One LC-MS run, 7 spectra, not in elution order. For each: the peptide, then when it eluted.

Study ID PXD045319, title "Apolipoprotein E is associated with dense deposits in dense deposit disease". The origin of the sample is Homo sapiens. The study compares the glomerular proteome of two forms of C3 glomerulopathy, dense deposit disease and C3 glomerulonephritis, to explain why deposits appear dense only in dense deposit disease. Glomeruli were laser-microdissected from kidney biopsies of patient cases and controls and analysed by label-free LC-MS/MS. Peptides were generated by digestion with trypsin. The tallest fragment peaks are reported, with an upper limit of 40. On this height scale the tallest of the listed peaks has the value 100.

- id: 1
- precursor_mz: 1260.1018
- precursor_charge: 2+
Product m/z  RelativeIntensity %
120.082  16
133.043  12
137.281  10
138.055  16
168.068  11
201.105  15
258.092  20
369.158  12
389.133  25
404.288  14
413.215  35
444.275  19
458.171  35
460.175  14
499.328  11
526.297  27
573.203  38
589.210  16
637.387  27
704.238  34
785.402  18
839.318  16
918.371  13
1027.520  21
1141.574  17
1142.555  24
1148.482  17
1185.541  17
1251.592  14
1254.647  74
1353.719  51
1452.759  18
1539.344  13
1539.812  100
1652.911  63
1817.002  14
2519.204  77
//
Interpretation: MPC(+57.02)AEDYLSVVLNQ(+0.98)LC(+57.02)VLHEK - 85% / MPC(+57.02)AEDYLSVVLN(+0.98)QLC(+57.02)VLHEK - 10%
Fragment ions under the best match: 1539.812 y13, 2519.204 parent, 1254.647 y10, 1652.911 y14, 1353.719 y11, 413.215 y3, 458.171 PC(+57.02)AE internal, 704.238 b6, 526.297 y4, 389.133 b3, 1027.520 y8, 258.092 PC(+57.02) internal, 785.402 y6, 1452.759 y12, 1141.574 y9, 1148.482 b10-H2O, 589.210 b5, 201.105 a2, 1251.592 parent-NH3^2, 460.175 b4, 133.043 imm C(cam)
Recorded at 92.7 min

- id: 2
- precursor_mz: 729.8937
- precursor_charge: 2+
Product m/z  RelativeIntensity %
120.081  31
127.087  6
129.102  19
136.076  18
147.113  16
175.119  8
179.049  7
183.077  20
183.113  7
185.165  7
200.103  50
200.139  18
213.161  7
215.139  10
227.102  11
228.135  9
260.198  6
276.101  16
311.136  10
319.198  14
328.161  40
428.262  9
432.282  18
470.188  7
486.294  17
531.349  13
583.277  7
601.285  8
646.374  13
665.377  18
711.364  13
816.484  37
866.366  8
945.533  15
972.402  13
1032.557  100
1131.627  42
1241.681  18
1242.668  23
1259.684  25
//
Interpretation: AQQVSQ(+0.98)GLDVLTAK - 99%
Fragment ions: 1032.557 y10, 200.103 b2, 1131.627 y11, 328.161 b3, 816.484 y8, 1259.684 y12, 1242.668 y12-NH3, 183.077 b2-NH3, 129.102 y1-H2O, 200.139 y2-H2O, 1241.681 y12-H2O, 432.282 y4, 147.113 y1, 945.533 y9, 319.198 y3, 646.374 y6, 531.349 y5, 215.139 LT internal, 311.136 b3-NH3, 228.135 QV internal, 213.161 VL internal, 185.165 VL-CO internal
Recorded at 41.5 min

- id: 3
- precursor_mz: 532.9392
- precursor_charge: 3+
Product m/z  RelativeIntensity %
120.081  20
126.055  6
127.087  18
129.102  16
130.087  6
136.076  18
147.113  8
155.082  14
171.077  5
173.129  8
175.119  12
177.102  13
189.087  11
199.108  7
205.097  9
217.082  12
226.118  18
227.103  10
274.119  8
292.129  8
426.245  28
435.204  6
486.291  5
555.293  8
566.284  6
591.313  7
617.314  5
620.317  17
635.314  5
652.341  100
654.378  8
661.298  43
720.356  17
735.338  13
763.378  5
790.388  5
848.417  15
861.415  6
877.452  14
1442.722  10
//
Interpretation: GPPPELQ(+0.98)PQPEGPPR - 98%
Fragment ions: 652.341 y6, 426.245 y4, 226.118 PQ internal, 127.087 a2, 720.356 b7, 155.082 b2, 877.452 y8, 175.119 y1, 227.103 PE internal, 1442.722 y13, 555.293 y5, 591.313 b6, 199.108 PE-CO internal, 566.284 PPELQ(+0.98) internal, 635.314 y6-NH3, 763.378 y7-NH3
Recorded at 28.3 min

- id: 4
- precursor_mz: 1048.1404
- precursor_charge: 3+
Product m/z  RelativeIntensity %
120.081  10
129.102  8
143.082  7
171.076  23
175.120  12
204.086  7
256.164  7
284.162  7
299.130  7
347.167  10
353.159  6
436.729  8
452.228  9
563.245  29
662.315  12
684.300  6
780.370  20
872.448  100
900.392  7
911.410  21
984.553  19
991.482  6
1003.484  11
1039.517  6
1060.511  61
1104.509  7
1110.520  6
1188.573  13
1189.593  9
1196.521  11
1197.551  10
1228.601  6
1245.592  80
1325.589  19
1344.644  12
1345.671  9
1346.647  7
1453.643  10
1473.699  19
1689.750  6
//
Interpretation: SQHVN(+0.98)GGVMN(+0.98)GLEQSEEVGQGMPLVSEGDR - 90%
Fragment ions: 872.448 y8, 1245.592 y12, 1060.511 y10, 563.245 y5, 911.410 b9, 780.370 b8, 1325.589 b13, 1473.699 y14, 1188.573 y11, 1344.644 y13, 175.120 y1, 662.315 y6, 1196.521 b12, 1003.484 y9, 1453.643 b14, 347.167 y3, 452.228 b4, 436.729 y8^2, 1689.750 y16, 353.159 b3
Recorded at 53.3 min

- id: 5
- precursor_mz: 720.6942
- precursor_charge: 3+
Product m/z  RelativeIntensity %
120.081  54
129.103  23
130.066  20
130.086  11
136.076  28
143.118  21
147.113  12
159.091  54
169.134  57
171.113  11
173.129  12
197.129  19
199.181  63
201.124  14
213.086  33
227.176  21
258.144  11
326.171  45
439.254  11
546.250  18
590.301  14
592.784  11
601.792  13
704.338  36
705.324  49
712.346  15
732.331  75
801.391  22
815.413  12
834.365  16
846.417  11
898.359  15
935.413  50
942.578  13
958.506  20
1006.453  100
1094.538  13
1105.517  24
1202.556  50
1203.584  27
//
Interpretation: LLPDIYGWPVATEN(+0.98)WEQK - 85% / LLPDIYGWPVATENWEQ(+0.98)K - 10%
Fragment ions under the best match: 1006.453 y8, 199.181 a2, 169.134 PV-CO internal, 159.091 imm W, 935.413 y7, 1202.556 y10, 705.324 y5, 326.171 LPD internal, 213.086 PD internal, 136.076 imm Y, 1105.517 y9, 129.103 y1-H2O, 227.176 b2, 143.118 VA-CO internal, 958.506 b8, 197.129 PV internal, 834.365 y6, 590.301 y4, 601.792 y10^2, 147.113 y1, 439.254 b4, 258.144 y2-NH3, 171.113 VA internal, 592.784 y10-H2O^2, 130.086 y1-NH3
Recorded at 72.7 min

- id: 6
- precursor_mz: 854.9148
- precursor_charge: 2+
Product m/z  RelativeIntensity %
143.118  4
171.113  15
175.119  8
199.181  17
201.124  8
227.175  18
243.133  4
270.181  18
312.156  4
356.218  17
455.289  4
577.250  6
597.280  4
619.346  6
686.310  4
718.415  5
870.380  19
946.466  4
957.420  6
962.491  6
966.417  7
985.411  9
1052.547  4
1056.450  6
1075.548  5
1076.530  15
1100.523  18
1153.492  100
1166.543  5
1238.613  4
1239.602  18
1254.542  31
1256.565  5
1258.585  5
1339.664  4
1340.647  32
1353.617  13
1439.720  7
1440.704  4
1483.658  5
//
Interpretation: LLQ(+0.98)VTPADSGEYVC(+57.02)R - 99%
Fragment ions: 1153.492 y10, 1254.542 y11, 870.380 y7, 227.175 b2, 199.181 a2, 356.218 b3, 1353.617 y12, 985.411 y8, 175.119 y1, 201.124 VT internal, 1056.450 y9, 577.250 y10^2, 1258.585 b12-NH3, 597.280 y4, 243.133 LQ(+0.98) internal, 455.289 b4
Recorded at 39.2 min

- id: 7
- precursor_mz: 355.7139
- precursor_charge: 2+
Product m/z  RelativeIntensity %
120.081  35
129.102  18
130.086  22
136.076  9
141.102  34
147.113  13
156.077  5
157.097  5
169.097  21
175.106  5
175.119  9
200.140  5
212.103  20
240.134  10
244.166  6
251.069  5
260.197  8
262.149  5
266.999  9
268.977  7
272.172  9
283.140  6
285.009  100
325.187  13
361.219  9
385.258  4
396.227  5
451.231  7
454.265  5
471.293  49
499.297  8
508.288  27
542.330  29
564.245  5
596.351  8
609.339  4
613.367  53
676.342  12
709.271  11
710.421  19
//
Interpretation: PAAPNLK - 98%
Fragment ions: 613.367 y6, 471.293 y4, 141.102 a2, 542.330 y5, 130.086 y1-NH3, 169.097 b2, 212.103 PN internal, 710.421 parent, 129.102 y1-H2O, 325.187 PNL internal, 147.113 y1, 240.134 b3, 260.197 y2, 451.231 b5, 283.140 APN internal, 396.227 APNL internal, 454.265 y4-NH3
Recorded at 12.6 min